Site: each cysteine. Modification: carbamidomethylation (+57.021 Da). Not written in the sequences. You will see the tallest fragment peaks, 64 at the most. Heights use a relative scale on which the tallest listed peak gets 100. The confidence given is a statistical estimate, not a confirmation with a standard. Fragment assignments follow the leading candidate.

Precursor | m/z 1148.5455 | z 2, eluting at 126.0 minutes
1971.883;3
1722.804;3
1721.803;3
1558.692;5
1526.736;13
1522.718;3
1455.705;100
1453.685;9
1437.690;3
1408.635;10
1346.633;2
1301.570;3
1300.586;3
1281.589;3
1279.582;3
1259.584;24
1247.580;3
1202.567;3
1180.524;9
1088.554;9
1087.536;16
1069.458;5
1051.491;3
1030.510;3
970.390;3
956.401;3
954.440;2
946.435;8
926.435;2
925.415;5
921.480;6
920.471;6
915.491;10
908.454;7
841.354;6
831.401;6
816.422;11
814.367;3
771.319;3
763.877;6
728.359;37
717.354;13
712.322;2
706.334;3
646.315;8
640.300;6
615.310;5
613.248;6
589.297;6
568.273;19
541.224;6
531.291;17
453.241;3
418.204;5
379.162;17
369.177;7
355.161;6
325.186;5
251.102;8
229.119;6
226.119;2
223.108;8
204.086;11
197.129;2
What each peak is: y3 at 418.20, y4 at 531.29, y5 at 646.32, y6 at 717.35, y7 at 816.42, y8 at 915.49, y9 at 1030.51, y10 at 1087.54, y11 at 1202.57, y12 at 1259.58, y14 at 1455.71, y14(2+) at 728.36, y15 at 1526.74, y15(2+) at 763.88, y14-18 at 1437.69, int. PV at 197.13, int. EV at 229.12, int. APVG at 325.19, int. PVGD at 369.18, int. PVGDGD at 541.22
Ranked matches: {"[Acetyl]-QEEVELAPVGDGDVVADIQDR": "99%"}
Modifications: acetylation on the N-terminus; Molecular formula: C96H154N26O39; Error: -4.4 ppm; Explained intensity: 55%; Protein match: Male-enhanced antigen 1 (MEA1, Q16626); Species: Homo sapiens; Measured neutral mass: 2295.076 Da

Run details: Sample source (organism): Homo sapiens. The sample: run type: fraction series; material: cell lysate tryptic digest; method: 2D SCX-RP UHPLC-MS/MS, long gradients; fraction: SCX 10 mM salt step. Which fragmentation method? HCD.